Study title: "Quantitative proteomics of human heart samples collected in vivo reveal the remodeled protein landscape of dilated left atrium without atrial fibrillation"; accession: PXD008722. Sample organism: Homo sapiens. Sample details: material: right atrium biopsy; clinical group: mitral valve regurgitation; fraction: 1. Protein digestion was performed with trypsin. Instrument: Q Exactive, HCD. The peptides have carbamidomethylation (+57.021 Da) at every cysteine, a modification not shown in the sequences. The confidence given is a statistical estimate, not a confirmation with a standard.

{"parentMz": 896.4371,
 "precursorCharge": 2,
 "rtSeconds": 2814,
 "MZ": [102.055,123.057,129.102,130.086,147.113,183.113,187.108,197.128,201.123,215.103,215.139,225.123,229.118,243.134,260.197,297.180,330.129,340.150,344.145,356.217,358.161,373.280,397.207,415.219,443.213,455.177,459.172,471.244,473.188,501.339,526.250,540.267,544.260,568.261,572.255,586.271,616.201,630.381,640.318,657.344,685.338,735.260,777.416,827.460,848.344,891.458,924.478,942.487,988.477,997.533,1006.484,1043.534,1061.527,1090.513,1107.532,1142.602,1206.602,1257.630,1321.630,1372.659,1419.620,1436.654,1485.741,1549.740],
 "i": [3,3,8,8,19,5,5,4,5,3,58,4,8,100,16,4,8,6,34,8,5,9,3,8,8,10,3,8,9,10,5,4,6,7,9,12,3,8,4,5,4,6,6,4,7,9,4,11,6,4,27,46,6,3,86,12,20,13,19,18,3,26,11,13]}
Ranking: {"LELDDVTS[Formyl]NM[Oxidation]EQIIK": "fairly high"}
Modified residues: formylation on S8 and oxidation on M10
Molecular formula: C75H126N18O30S
Mass error: -0.6 ppm
Cleavages seen: 13 of 14
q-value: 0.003
Order taken from the database: L1-E2
Fragment annotation: y(1) 147.113, y(2) 260.197, y(3) 373.280, y(4) 501.339, y(5) 630.381, y(6) 777.416, y(7) 891.458, y(8) 1006.484, y(9) 1107.532, y(10) 1206.602, y(11) 1321.630, y(12) 1436.654, y(13) 1549.740, b(2) 243.134, b(3) 356.217, b(4) 471.244, b(5) 586.271, b(6) 685.338, y(1)-H2O 129.102, y(1)-NH3 130.086, y(7)-CH4SO 827.460, y(8)-CH4SO 942.487, y(8)-H2O 988.477, y(9)-CH4SO 1043.534, y(9)-NH3 1090.513, y(10)-CH4SO 1142.602, y(11)-CH4SO 1257.630, y(12)-CH4SO 1372.659, y(13)-CH4SO 1485.741, b(2)-H2O 225.123, b(5)-H2O 568.261, a(2) 215.139, a(6) 657.344, VT-H2O internal 183.113, DV-CO internal 187.108, VT internal 201.123, DV internal 215.103, LD internal 229.118, DDV internal 330.129, ELD-H2O internal 340.150, LDD internal 344.145, ELD internal 358.161, LDDV internal 443.213, ELDD internal 473.188, E immonium 102.055